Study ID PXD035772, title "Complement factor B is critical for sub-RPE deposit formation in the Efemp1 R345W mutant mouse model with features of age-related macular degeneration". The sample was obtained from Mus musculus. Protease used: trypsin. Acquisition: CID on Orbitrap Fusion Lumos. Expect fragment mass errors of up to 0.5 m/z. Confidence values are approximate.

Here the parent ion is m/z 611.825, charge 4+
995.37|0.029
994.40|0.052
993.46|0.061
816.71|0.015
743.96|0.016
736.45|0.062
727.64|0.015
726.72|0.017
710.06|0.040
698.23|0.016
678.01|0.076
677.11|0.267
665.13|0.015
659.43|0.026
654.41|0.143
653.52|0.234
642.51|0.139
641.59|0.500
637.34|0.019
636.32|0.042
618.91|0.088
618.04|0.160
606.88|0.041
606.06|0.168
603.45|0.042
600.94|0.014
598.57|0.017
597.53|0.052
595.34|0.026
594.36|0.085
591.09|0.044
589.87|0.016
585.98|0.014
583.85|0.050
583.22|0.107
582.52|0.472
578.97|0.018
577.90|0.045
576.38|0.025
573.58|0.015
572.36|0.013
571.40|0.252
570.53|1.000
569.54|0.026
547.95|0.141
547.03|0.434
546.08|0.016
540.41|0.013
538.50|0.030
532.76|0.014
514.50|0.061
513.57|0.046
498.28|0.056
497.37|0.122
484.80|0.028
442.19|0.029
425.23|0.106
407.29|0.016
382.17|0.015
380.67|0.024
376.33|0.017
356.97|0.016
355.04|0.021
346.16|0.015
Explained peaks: 570.53: y(9)++, 606.06: y(10)++, 641.59: y(11)++, 677.11: y(12)++, 636.32: b(3), 993.46: b(6), 497.37: b(6)++, 547.03: b(7)++, 582.52: b(8)++, 618.04: b(9)++, 653.52: b(10)++, 710.06: b(11)++, 637.34: b(3) 13C
Best hit: [TMT6plex]-MQFPMEVAAAP[Oxidation]GRP[Oxidation]GPP[Oxidation]GK[TMT6plex]
Confidence in the match: low
Also possible: [TMT6plex]-MQFPMEVAAAP[Oxidation]GRPGP[Oxidation]P[Oxidation]GK[TMT6plex] (very low)
Neutral mass: 2443.271 Da